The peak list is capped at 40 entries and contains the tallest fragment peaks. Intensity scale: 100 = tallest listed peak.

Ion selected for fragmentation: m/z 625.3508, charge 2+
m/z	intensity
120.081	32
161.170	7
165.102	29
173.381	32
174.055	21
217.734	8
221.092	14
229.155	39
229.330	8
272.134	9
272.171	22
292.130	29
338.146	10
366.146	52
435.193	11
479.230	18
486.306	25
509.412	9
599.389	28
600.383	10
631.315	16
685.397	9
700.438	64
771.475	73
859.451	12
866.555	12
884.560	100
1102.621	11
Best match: FW[+31.9898]LATLTIPR (prob. 90%)
Error: +0.3 ppm
Share of listed intensity explained: 61%
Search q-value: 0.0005
Organism: Ferrimicrobium acidiphilum
Precursor neutral mass: 1248.687 Da
Order taken from the database: T7-I8, P9-R10
Peak annotations:
Imm-F	120.081
y2	272.171
b2	366.146
b3	479.230
y4	486.306
y5	599.389
y6	700.438
y7	771.475
y8-H2O	866.555
y8	884.560
y9	1102.621

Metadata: The biological source of the sample is Ferrimicrobium acidiphilum DSM 19497. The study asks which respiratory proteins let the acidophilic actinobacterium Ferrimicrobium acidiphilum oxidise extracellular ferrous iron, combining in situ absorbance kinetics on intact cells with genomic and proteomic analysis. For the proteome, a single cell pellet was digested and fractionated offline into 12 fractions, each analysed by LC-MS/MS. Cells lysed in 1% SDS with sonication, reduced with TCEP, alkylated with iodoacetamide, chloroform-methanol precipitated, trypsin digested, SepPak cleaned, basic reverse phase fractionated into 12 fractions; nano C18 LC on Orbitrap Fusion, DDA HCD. Sample conditions: strain: DSM 19497; material: cells. Cleavage enzyme: trypsin. The fragmentation method was HCD, and the measurements were made on Orbitrap Fusion.